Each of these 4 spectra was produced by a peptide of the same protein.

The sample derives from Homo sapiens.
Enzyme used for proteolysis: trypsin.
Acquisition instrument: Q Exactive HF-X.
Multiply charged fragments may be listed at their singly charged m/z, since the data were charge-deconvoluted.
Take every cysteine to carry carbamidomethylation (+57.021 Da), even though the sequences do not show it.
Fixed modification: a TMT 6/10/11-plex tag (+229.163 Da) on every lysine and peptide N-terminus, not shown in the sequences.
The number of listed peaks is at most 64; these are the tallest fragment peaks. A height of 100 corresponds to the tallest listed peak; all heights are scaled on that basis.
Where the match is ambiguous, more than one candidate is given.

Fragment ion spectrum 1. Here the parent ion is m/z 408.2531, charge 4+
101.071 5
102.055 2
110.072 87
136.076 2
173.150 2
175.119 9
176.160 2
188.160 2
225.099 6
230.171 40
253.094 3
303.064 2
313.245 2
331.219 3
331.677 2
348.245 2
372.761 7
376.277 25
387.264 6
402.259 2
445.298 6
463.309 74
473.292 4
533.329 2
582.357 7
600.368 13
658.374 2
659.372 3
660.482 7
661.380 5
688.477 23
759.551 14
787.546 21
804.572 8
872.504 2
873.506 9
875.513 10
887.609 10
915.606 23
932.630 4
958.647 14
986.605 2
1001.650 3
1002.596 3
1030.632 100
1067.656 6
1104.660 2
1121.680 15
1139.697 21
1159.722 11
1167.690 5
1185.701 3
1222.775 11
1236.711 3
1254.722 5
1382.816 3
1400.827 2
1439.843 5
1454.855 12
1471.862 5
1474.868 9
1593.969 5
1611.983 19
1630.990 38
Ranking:
- TKVQDHSK - high
Peak labels:
m/z 101.071: imm. Q
m/z 110.072: imm. H
m/z 225.099: int. HS
m/z 230.171: tag ion
m/z 253.094: int. DH
m/z 331.219: b1
m/z 376.277: y1
m/z 445.298: y2-H2O
m/z 463.309: y2
m/z 582.357: y3-H2O
m/z 600.368: y3
m/z 660.482: a2
m/z 688.477: b2
m/z 759.551: a3
m/z 787.546: b3
m/z 887.609: a4
m/z 915.606: b4
m/z 1030.632: b5
m/z 1139.697: a6
m/z 1167.690: b6
m/z 1236.711: b7-H2O
m/z 1254.722: b7

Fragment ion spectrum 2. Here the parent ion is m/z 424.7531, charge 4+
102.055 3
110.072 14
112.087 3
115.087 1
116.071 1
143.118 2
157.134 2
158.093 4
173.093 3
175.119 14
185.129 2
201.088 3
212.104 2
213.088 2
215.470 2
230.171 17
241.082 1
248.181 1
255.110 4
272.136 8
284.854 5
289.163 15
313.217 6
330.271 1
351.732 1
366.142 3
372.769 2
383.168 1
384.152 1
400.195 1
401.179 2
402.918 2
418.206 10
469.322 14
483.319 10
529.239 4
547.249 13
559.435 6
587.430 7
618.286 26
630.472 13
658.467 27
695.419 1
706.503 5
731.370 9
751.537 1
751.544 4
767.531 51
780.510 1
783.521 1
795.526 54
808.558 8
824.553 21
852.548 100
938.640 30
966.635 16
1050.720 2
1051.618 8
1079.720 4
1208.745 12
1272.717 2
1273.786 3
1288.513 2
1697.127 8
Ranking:
- KAHGLLAEENR - high
Peak labels:
m/z 102.055: imm. E
m/z 110.072: imm. H
m/z 112.087: imm. R-NH3
m/z 157.134: int. LA-CO
m/z 158.093: y1-NH3
m/z 173.093: int. AE-CO
m/z 175.119: y1
m/z 185.129: int. LA
m/z 201.088: int. AE
m/z 230.171: tag ion
m/z 272.136: y2-NH3
m/z 284.854: b4+++
m/z 289.163: y2
m/z 400.195: y3-H2O
m/z 401.179: y3-NH3
m/z 418.206: y3
m/z 483.319: b5++
m/z 529.239: y4-H2O
m/z 547.249: y4
m/z 559.435: a1
m/z 587.430: b1
m/z 618.286: y5
m/z 630.472: a2
m/z 658.467: b2
m/z 695.419: b9-H2O++
m/z 731.370: y6
m/z 767.531: a3
m/z 795.526: b3
m/z 824.553: a4
m/z 852.548: b4

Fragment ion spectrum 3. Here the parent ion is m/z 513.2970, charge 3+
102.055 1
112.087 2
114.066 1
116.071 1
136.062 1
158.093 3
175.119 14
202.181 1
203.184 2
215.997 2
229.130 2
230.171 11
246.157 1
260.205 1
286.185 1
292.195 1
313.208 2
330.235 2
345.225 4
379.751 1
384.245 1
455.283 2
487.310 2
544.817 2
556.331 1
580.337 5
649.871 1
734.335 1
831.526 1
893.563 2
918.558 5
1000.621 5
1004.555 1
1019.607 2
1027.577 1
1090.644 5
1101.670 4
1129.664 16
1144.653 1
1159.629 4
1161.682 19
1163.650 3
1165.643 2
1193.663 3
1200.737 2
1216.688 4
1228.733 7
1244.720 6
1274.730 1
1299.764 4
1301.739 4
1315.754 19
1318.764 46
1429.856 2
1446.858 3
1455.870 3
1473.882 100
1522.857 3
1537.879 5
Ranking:
- M(ox)AATSKEVAR - high
Peak labels:
m/z 102.055: imm. E
m/z 112.087: imm. R-NH3
m/z 158.093: y1-NH3
m/z 175.119: y1
m/z 229.130: y2-NH3
m/z 230.171: tag ion
m/z 246.157: y2
m/z 345.225: y3
m/z 384.245: b2-CH4SO
m/z 455.283: b3-CH4SO
m/z 556.331: b4-CH4SO
m/z 831.526: y5
m/z 918.558: y6
m/z 1000.621: b6-CH4SO
m/z 1019.607: y7
m/z 1090.644: y8
m/z 1129.664: b7-CH4SO
m/z 1144.653: y9-NH3
m/z 1161.682: y9
m/z 1193.663: b7
m/z 1228.733: b8-CH4SO
m/z 1274.730: b8-H2O
m/z 1299.764: b9-CH4SO
m/z 1537.879: parent

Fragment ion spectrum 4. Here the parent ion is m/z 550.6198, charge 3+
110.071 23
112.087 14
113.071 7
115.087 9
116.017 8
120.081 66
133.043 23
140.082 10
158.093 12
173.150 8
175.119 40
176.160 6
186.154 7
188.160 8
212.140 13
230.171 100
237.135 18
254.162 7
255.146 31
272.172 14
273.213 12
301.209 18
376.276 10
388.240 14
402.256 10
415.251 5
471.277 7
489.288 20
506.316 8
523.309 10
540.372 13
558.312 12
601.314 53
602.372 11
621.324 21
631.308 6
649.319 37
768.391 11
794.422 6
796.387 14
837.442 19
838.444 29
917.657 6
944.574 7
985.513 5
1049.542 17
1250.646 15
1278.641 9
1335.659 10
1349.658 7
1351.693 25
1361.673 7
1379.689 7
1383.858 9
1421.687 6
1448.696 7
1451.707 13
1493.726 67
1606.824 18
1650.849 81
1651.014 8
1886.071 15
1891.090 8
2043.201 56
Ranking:
- ATSCFPRPMTPR - high
Peak labels:
m/z 112.087: imm. R-NH3
m/z 120.081: imm. F
m/z 133.043: imm. C(cam)
m/z 158.093: y1-NH3
m/z 175.119: y1
m/z 230.171: tag ion
m/z 254.162: y2-H2O
m/z 255.146: y2-NH3
m/z 272.172: y2
m/z 273.213: a1
m/z 301.209: b1
m/z 402.256: b2
m/z 471.277: b3-H2O
m/z 489.288: b3
m/z 601.314: y5
m/z 621.324: a4
m/z 631.308: b4-H2O
m/z 649.319: b4
m/z 768.391: a5
m/z 796.387: b5
m/z 837.442: y7-NH3
m/z 1049.542: b7
m/z 1349.658: y11

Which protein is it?
Nuclear mitotic apparatus protein 1 (NUMA1, Q14980).